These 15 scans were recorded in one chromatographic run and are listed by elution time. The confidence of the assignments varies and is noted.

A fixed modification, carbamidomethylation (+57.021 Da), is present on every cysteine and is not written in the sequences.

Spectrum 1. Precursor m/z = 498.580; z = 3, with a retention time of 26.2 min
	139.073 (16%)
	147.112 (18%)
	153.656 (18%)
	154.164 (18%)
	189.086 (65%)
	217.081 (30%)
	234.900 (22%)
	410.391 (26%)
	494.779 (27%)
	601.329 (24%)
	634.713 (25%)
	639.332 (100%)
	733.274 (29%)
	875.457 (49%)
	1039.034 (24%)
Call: SEGMTLGDTIADRK - 0.90
Share of listed intensity explained: 59%
Fragment ions: 147.11 = y1, 189.09 = a2, 217.08 = b2, 494.78 = y9²⁺, 639.33 = y12²⁺, 875.46 = y8

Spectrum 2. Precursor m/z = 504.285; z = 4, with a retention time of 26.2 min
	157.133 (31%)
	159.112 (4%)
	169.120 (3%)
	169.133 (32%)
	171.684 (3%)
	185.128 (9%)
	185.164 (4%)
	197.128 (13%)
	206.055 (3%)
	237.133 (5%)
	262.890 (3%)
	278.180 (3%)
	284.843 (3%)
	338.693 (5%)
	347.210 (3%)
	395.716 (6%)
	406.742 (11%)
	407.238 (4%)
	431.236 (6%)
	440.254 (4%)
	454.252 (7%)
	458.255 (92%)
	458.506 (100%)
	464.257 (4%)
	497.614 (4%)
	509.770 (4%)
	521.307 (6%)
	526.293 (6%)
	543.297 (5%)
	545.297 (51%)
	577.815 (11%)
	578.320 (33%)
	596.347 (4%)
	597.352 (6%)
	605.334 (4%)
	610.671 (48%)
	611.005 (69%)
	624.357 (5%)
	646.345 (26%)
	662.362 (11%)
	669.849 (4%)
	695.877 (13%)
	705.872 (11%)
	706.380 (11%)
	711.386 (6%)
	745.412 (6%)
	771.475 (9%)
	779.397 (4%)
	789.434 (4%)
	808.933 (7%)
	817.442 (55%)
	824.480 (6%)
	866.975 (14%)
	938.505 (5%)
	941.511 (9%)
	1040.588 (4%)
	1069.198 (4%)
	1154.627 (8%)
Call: AIPVGSVVHNVELRPGQGGK - 0.99
Share of listed intensity explained: 81%
Fragment ions: 157.13 = a2, 169.13 = int(PV-CO), 185.13 = b2, 197.13 = int(PV), 237.13 = int(VH), 406.74 = y8²⁺, 431.24 = y12³⁺, 440.25 = int(PVGSV), 458.26 = y18⁴⁺, 458.51 = y18⁴⁺ 13C, 464.26 = y13³⁺, 526.29 = y15³⁺, 543.30 = y6, 545.30 = y16³⁺, 577.82 = y11²⁺, 578.32 = y17³⁺, 610.67 = y18³⁺, 611.01 = y18³⁺ 13C, 646.35 = y12²⁺, 695.88 = y13²⁺, 745.41 = y14²⁺, 808.93 = y16-NH3²⁺, 817.44 = y16²⁺, 866.98 = y17²⁺, 941.51 = y9, 1040.59 = y10, 1154.63 = y11

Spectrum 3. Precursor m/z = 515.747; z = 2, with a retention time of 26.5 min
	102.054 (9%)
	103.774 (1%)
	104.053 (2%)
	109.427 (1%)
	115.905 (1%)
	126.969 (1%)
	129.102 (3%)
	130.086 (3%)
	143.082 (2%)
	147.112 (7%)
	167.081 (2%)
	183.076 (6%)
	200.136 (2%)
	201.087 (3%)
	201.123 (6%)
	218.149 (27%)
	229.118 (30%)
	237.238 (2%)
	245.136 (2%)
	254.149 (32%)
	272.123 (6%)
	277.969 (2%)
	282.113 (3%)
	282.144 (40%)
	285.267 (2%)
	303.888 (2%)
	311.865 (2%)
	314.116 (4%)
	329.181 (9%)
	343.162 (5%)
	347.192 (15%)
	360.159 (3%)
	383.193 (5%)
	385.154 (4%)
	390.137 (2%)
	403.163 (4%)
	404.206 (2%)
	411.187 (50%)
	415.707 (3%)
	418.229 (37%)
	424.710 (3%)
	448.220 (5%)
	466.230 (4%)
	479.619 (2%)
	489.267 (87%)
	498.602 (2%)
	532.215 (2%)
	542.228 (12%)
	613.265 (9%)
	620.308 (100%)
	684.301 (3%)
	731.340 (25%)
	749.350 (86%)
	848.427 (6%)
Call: (-17.03)-QAVEMAAEAK - 0.99
Share of listed intensity explained: 92%
Fragment ions: 102.05 = immonium E, 104.05 = immonium M, 129.10 = y1-H2O, 130.09 = y1-NH3, 143.08 = int(AA), 147.11 = y1, 183.08 = b2, 201.09 = int(AE), 201.12 = y2-NH3, 218.15 = y2, 229.12 = int(VE), 245.14 = y5²⁺, 254.15 = a3, 272.12 = int(AAE), 282.14 = b3, 329.18 = y3-H2O, 343.16 = int(AAEA), 347.19 = y3, 360.16 = int(VEM), 383.19 = a4, 403.16 = int(EMAA), 411.19 = b4, 415.71 = y8-H2O²⁺, 418.23 = y4, 424.71 = y8²⁺, 489.27 = y5, 542.23 = b5, 613.27 = b6, 620.31 = y6, 684.30 = b7, 731.34 = y7-H2O, 749.35 = y7

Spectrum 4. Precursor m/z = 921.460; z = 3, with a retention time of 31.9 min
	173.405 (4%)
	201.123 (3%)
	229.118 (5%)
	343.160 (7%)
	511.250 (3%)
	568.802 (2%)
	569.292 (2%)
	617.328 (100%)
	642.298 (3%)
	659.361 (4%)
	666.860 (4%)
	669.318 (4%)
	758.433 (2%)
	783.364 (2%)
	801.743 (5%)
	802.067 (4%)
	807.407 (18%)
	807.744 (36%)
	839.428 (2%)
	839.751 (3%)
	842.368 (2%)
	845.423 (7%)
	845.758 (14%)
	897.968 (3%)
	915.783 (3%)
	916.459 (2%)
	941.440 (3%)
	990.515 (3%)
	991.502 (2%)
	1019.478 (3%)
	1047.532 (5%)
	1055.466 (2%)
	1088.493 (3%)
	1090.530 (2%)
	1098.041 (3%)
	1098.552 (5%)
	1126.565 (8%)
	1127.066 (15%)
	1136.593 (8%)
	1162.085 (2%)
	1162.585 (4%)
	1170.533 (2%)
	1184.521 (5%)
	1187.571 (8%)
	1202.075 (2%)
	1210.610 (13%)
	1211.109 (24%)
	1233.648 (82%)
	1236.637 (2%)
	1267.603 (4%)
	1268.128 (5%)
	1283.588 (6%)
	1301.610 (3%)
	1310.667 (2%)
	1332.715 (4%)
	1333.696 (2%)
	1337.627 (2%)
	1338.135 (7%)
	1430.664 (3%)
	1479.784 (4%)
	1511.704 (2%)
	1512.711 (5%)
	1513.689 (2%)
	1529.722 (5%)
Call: VENPAGTNGQSEVFVPPSGHVAGVWAR - 0.99
Share of listed intensity explained: 84%
Fragment ions: 201.12 = a2, 229.12 = b2, 343.16 = b3, 511.25 = b5, 568.80 = y11²⁺, 617.33 = y12²⁺, 659.36 = y6, 666.86 = y13²⁺, 669.32 = b7, 758.43 = y7, 783.36 = b8, 807.41 = y24³⁺, 807.74 = y24³⁺ 13C, 845.42 = y25³⁺, 845.76 = y25³⁺ 13C, 897.97 = y17²⁺, 915.78 = prec-NH3³⁺, 990.52 = y19²⁺, 1047.53 = y20²⁺, 1055.47 = b11, 1098.04 = y21²⁺, 1098.55 = y21²⁺ 13C, 1126.57 = y22²⁺, 1127.07 = y22²⁺ 13C, 1136.59 = y11, 1162.09 = y23²⁺, 1162.59 = y23²⁺ 13C, 1184.52 = b12, 1210.61 = y24²⁺, 1211.11 = y24²⁺ 13C, 1233.65 = y12, 1283.59 = b13, 1332.72 = y13, 1430.66 = b14, 1479.78 = y14, 1511.70 = b15-H2O, 1512.71 = b15-NH3, 1529.72 = b15

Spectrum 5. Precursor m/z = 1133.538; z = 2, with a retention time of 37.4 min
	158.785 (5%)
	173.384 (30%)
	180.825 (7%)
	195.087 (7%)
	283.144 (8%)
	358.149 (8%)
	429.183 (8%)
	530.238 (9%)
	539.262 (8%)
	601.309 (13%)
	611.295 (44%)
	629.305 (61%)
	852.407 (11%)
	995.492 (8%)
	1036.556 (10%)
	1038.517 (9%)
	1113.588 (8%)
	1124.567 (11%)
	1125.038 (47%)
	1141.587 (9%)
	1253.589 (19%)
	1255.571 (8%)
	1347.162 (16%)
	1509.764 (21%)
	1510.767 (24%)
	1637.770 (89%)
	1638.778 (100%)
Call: HGYATVPTSVGASWGGQAFGMGK - 0.90
Share of listed intensity explained: 72%
Fragment ions: 195.09 = b2, 358.15 = b3, 429.18 = b4, 530.24 = b5, 539.26 = y5, 601.31 = a6, 611.30 = b6-H2O, 629.31 = b6, 852.41 = y9, 995.49 = b10-H2O, 1125.04 = prec-NH3²⁺, 1253.59 = y13, 1637.77 = y17, 1638.78 = b17-H2O

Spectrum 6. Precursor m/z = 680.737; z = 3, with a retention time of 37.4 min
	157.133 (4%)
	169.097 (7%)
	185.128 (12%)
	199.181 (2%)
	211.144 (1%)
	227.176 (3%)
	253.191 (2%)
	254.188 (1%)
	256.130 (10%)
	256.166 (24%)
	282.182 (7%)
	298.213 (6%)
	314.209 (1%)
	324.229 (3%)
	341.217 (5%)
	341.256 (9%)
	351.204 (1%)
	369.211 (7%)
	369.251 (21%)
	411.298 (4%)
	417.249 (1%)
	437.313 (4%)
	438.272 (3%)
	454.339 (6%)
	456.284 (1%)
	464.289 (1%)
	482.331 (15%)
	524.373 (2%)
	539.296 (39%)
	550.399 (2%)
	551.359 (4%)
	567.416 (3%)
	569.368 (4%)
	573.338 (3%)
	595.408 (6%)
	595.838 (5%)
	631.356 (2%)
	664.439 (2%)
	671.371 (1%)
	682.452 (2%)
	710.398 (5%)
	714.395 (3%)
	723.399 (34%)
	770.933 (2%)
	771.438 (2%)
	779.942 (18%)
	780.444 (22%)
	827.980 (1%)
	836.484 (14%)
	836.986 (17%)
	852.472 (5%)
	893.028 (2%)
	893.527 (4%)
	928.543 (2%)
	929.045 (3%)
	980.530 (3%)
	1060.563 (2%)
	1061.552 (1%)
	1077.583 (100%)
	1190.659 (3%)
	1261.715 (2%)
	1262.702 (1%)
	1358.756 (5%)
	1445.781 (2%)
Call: LAALLLSPAIPQAAHGVIER - 0.99
Share of listed intensity explained: 91%
Fragment ions: 157.13 = a2, 169.10 = int(PA), 185.13 = b2, 199.18 = int(LL-CO), 211.14 = int(IP), 227.18 = int(LL), 256.13 = int(SPA), 256.17 = b3, 282.18 = int(PAI), 298.21 = int(ALL), 314.21 = int(LLS), 341.26 = a4, 369.21 = int(LSPA), 369.25 = b4, 411.30 = int(ALLL), 417.25 = y3, 454.34 = a5, 482.33 = b5, 539.30 = y10²⁺, 573.34 = y5, 595.84 = y11²⁺, 631.36 = y12²⁺, 664.44 = b7-H2O, 671.37 = y13-NH3²⁺, 682.45 = b7, 710.40 = y6, 714.40 = y14-H2O²⁺, 723.40 = y14²⁺, 770.93 = y15-H2O²⁺, 771.44 = y15-H2O²⁺ 13C, 779.94 = y15²⁺, 780.44 = y15²⁺ 13C, 836.48 = y16²⁺, 836.99 = y16²⁺ 13C, 852.47 = y8, 893.03 = y17²⁺, 893.53 = y17²⁺ 13C, 928.54 = y18²⁺, 929.05 = y18²⁺ 13C, 980.53 = y9, 1060.56 = y10-NH3, 1077.58 = y10, 1190.66 = y11, 1261.72 = y12, 1358.76 = y13, 1445.78 = y14

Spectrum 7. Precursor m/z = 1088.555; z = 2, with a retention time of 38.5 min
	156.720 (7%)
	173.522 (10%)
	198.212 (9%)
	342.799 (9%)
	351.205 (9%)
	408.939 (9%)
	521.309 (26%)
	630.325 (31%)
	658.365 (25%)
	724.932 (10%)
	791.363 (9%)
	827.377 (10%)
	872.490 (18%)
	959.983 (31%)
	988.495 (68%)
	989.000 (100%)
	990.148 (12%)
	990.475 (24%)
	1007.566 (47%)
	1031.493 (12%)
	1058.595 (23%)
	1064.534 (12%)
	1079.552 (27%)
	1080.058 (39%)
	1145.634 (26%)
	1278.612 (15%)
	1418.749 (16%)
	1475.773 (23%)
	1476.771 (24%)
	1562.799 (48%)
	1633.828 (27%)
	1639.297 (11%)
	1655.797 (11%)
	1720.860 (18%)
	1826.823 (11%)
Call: SLGPTSASGSWSSVTLHGLGFK - 0.99
Share of listed intensity explained: 72%
Fragment ions: 351.21 = y3, 521.31 = y5, 658.37 = y6, 827.38 = b10-H2O, 872.49 = y8, 959.98 = y19²⁺, 988.50 = y20²⁺, 989.00 = y20²⁺ 13C, 1031.49 = b11, 1058.60 = y10, 1079.55 = prec-H2O²⁺, 1080.06 = prec-NH3²⁺, 1145.63 = y11, 1418.75 = y13, 1475.77 = y14, 1476.77 = y14 13C, 1562.80 = y15, 1633.83 = y16, 1655.80 = b17, 1720.86 = y17

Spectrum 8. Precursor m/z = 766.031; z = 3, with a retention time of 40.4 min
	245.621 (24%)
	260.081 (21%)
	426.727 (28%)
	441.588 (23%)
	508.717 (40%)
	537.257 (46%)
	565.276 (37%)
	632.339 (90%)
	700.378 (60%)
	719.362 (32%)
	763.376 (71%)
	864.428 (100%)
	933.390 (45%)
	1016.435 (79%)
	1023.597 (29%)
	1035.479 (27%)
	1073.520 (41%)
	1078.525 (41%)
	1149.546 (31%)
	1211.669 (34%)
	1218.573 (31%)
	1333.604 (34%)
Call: (-17.03)-QHPSEEEITLADVTMGVTEAR - 0.90
Share of listed intensity explained: 58%
Fragment ions: 508.72 = b9-H2O²⁺, 632.34 = y6, 763.38 = y7, 864.43 = y8, 933.39 = b8, 1016.44 = b9-H2O, 1078.53 = y10, 1149.55 = y11, 1218.57 = b11, 1333.60 = b12

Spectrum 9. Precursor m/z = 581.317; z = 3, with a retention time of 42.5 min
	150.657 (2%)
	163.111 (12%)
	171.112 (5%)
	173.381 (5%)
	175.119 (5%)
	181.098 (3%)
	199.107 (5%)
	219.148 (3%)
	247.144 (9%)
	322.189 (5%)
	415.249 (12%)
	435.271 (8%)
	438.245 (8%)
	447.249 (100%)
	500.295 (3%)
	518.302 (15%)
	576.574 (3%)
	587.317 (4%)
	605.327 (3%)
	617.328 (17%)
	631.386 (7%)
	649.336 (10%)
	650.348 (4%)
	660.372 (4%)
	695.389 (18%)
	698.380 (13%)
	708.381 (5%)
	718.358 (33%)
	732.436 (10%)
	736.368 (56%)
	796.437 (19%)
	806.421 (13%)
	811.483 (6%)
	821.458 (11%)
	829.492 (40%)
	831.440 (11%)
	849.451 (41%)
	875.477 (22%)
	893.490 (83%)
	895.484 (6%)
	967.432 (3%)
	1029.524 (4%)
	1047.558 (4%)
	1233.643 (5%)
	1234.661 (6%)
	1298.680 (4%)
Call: KFEIMSIPTLM(+15.99)LFR - 0.99
Share of listed intensity explained: 79%
Fragment ions: 171.11 = int(PT-CO), 175.12 = y1, 181.10 = int(PT-H2O), 199.11 = int(PT), 322.19 = y2, 415.25 = y7-CH4SO²⁺, 435.27 = y3, 438.25 = y7-H2O²⁺, 447.25 = y7²⁺, 518.30 = b4, 649.34 = b5, 695.39 = y5, 718.36 = b6-H2O, 732.44 = y6-CH4SO, 736.37 = b6, 796.44 = y6, 821.46 = a7, 829.49 = y7-CH4SO, 831.44 = b7-H2O, 849.45 = b7, 875.48 = y7-H2O, 893.49 = y7, 1047.56 = b9

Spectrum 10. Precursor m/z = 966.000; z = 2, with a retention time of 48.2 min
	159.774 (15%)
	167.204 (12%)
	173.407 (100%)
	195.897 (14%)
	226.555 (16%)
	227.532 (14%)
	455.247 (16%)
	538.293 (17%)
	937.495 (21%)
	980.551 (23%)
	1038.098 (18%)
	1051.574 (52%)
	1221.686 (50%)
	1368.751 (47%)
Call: SSQM(+15.99)IFGIAETIVYLSR - 0.90
Share of listed intensity explained: 46%
Fragment ions: 538.29 = y4, 980.55 = y8, 1051.57 = y9, 1221.69 = y11, 1368.75 = y12

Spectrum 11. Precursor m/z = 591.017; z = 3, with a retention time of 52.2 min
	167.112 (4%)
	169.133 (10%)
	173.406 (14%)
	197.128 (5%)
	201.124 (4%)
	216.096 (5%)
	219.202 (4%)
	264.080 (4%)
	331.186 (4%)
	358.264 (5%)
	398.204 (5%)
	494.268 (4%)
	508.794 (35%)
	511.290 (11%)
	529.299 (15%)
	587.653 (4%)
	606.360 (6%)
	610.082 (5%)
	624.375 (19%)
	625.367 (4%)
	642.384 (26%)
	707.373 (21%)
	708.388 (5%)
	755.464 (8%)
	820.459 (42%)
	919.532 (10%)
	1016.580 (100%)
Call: LSLSQILPVIENFGLK - 0.90
Share of listed intensity explained: 82%
Fragment ions: 169.13 = int(PV-CO), 197.13 = int(PV), 201.12 = b2, 216.10 = int(SQ), 508.79 = y9²⁺, 511.29 = b5-H2O, 529.30 = b5, 624.38 = b6-H2O, 642.38 = b6, 707.37 = y6, 755.46 = b7, 820.46 = y7, 919.53 = y8, 1016.58 = y9

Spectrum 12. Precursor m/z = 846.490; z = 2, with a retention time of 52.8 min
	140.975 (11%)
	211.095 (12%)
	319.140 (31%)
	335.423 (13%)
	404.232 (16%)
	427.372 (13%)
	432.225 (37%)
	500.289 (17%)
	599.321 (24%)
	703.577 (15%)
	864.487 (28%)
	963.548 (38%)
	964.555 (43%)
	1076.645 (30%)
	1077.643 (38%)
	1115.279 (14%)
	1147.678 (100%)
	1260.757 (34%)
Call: FGNLIAIVTGDFLLAK - 0.90
Share of listed intensity explained: 82%
Fragment ions: 319.14 = b3, 404.23 = a4, 432.23 = b4, 599.32 = b6-NH3, 864.49 = y8, 963.55 = y9, 964.56 = y9 13C, 1076.65 = y10, 1077.64 = y10 13C, 1147.68 = y11, 1260.76 = y12

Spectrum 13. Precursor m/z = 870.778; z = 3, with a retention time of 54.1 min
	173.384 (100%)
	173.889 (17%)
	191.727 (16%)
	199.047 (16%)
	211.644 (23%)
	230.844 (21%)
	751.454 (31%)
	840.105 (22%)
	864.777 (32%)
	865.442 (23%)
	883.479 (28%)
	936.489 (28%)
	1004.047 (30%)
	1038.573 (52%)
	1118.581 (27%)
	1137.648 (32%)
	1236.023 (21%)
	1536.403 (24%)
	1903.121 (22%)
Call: QM(+15.99)VNDQLDELASLVDTAGALVVHR - 0.90
Share of listed intensity explained: 41%
Fragment ions: 751.45 = y7, 864.78 = prec-H2O³⁺, 883.48 = y17²⁺, 1004.05 = y19²⁺, 1038.57 = y10, 1118.58 = y21²⁺, 1137.65 = y11

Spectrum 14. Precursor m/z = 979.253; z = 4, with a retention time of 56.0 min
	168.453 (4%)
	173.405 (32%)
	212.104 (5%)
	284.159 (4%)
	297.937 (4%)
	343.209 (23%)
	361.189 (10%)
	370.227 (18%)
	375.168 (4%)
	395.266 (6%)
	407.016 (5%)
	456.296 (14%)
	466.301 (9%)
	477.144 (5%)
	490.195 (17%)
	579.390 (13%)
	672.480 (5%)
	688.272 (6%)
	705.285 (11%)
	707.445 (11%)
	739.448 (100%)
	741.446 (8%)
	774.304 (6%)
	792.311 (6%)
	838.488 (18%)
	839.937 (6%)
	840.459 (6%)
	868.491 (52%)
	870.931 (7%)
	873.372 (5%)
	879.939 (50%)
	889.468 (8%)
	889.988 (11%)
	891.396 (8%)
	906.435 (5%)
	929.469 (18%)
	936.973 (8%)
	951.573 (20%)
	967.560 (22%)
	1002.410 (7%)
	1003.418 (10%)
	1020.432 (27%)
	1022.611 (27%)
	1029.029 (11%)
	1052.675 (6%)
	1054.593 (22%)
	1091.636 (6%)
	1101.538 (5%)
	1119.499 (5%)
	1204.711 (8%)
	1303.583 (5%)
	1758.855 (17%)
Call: LAPIALQMLASIDEETVNFVPNYDSQSVEPSVLPAR - 0.90
Share of listed intensity explained: 68%
Fragment ions: 212.10 = int(PN), 284.16 = int(PSV), 343.21 = y3, 361.19 = int(VNF), 370.23 = y7²⁺, 375.17 = int(PNY), 395.27 = b4, 456.30 = y4, 466.30 = b5, 490.20 = int(PNYD), 579.39 = b6, 705.29 = int(PNYDSQ), 707.45 = b7, 739.45 = y7, 838.49 = b8, 868.49 = y8, 870.93 = y16-H2O²⁺, 879.94 = y16²⁺, 929.47 = y17²⁺, 951.57 = b9, 967.56 = y9, 1022.61 = b10, 1054.59 = y10, 1091.64 = b11-H2O, 1204.71 = b12-H2O

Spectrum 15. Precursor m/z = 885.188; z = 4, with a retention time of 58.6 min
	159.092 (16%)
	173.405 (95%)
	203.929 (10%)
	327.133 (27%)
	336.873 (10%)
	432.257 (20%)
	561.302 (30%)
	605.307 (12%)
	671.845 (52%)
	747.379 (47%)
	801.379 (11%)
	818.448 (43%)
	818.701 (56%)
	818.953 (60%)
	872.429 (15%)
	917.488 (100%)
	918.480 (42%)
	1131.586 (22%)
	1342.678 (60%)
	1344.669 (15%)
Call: LFNMVETTILDGTQWAVFEPNDVGLWEGVTR - 0.60
Fragment ions: 159.09 = immonium W, 327.13 = int(PND), 432.26 = y4, 561.30 = y5, 605.31 = b5, 671.85 = y12²⁺, 747.38 = y6, 801.38 = y14-NH3²⁺, 917.49 = y8, 1131.59 = y10, 1342.68 = y12

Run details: The sample derives from Ferrimicrobium acidiphilum DSM 19497. The proteins had been digested by trypsin. Recorded with HCD fragmentation (instrument: Orbitrap Fusion).